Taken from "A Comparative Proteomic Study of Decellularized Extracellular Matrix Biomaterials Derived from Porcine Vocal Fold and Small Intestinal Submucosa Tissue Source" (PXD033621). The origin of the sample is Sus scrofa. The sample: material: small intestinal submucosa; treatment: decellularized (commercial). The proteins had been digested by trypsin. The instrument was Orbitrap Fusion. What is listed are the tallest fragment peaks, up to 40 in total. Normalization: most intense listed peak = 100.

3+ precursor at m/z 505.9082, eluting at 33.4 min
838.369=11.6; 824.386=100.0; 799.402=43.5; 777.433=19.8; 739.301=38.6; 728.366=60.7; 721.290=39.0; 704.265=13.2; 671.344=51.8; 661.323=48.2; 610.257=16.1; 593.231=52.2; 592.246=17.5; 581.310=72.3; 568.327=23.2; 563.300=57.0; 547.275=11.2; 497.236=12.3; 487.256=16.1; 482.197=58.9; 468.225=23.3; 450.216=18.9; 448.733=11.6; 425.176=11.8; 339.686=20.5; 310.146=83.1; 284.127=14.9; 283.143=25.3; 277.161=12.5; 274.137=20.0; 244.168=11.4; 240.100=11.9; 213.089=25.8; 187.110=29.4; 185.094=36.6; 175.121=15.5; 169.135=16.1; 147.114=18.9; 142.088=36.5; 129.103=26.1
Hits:
* AGTHTLPVEQGDM(diox)K 0.90
Formula: C62H102N18O24S; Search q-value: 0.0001; Observed mass: 1514.703 Da; Residues whose order the peaks leave open: A1-T5
Assigned peaks: 147.11: y1; 310.15: y2; 425.18: y3; 213.09: y3++; 482.20: y4; 610.26: y5; 739.30: y6; 838.37: y7; 468.23: b5; 581.31: b6; 339.69: b7++; 777.43: b8; 129.10: y1-H2O; 592.25: y5-H2O; 593.23: y5-NH3; 721.29: y6-H2O; 450.22: b5-H2O; 563.30: b6-H2O